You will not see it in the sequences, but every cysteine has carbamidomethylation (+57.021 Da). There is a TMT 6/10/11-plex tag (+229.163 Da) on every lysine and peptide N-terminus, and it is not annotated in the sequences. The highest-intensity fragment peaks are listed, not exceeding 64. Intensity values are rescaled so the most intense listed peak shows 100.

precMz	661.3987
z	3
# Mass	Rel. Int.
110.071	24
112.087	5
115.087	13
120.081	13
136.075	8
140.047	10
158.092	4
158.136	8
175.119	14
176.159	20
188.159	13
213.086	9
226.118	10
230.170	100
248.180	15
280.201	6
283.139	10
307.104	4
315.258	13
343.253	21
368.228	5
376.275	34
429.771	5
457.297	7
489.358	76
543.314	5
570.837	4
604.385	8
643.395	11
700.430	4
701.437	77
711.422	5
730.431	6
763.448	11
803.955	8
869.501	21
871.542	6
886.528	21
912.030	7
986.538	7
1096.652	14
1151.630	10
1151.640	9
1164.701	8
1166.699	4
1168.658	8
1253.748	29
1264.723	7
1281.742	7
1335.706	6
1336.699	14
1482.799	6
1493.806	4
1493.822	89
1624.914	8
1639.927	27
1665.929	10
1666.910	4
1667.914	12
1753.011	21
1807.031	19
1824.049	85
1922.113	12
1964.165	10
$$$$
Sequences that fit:
* LNSVSRPQGIPDLK | 99%
Mods: only the fixed ones
Theoretical neutral mass: 1981.1726 Da
Error: +0.8 ppm
Share of listed intensity explained: 60%
Measured neutral mass: 1981.174 Da
Order taken from the database: S3-V4, P7-Q8
Explained peaks:
230.170	cleaved tag
1493.822	b12
701.437	y4
489.358	y2
376.275	y1
1253.748	a10
1639.927	y13
343.253	b1
886.528	b6
869.501	b6-NH3
1096.652	y8
315.258	a1
643.395	b4
763.448	y12++
283.139	int(PQG)
226.118	int(PQ)
213.086	int(PD)
1151.640	b9-NH3
604.385	y3
1168.658	b9
803.955	b13++
1264.723	b10-NH3
457.297	b2
1281.742	b10
871.542	y6
730.431	b5
112.087	immonium R-NH3
711.422	y11-NH3++

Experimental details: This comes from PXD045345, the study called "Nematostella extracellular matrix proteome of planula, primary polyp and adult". The sample analysed here came from Nematostella vectensis. Digestion protease: trypsin. Data acquired on Q Exactive.